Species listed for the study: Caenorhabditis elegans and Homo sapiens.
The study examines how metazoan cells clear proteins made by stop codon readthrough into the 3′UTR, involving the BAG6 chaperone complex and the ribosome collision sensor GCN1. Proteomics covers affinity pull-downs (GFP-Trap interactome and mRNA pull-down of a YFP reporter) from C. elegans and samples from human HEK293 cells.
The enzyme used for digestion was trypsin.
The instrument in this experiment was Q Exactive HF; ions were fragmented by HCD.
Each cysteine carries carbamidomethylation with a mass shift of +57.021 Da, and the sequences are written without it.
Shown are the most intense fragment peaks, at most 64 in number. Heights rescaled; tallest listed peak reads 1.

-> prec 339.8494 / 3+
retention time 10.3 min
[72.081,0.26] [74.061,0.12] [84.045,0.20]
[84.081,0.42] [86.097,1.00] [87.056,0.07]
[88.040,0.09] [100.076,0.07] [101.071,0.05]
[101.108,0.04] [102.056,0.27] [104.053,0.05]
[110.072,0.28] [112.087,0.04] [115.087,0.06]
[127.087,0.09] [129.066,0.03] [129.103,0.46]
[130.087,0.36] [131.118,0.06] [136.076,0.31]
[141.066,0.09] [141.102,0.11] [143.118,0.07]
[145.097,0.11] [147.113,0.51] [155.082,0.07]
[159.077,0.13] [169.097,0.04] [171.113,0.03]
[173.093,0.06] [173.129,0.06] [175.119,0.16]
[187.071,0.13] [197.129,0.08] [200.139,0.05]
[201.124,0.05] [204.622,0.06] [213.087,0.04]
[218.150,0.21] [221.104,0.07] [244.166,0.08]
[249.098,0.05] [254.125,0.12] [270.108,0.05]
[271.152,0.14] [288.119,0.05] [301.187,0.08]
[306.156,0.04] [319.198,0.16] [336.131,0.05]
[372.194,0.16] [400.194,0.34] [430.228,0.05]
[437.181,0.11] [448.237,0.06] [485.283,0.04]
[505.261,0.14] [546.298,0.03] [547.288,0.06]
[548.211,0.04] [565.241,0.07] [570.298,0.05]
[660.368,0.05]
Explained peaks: 147.113 y1 +K | 74.061 y1^2 | 218.150 y2 +A | 319.198 y3 +T | 448.237 y4 +E | 505.261 y5 +G | 271.152 b2 +NR | 400.194 b3 +E | 570.298 b5 +LG | 129.103 y1-H2O | 130.087 y1-NH3 | 200.139 y2-H2O | 201.124 y2-NH3 | 301.187 y3-H2O | 430.228 y4-H2O | 254.125 b2-NH3 | 87.056 a1 | 143.118 int. LG-CO | 145.097 int. TA-CO | 155.082 int. TA-H2O | 159.077 int. GE-CO | 171.113 int. LG | 173.093 int. TA | 187.071 int. GE | 270.108 int. GET-H2O | 288.119 int. GET | 84.045 immonium E-H2O | 84.081 immonium K-NH3 | 86.097 immonium L/I | 101.108 immonium K | 102.056 immonium E | 112.087 immonium R-NH3
Proposed peptide: NRELGETAK (confidence 99%)
Chemical formula: C41H72N14O16 | Calculated monoisotopic mass: 1016.5251 Da | Mass error: +1.3 ppm | Intensity explained: 66% | Backbone bonds with an ion: 7 of 8 | Neutral mass: 1016.526 Da | Residues the ladder does not order: N1-R2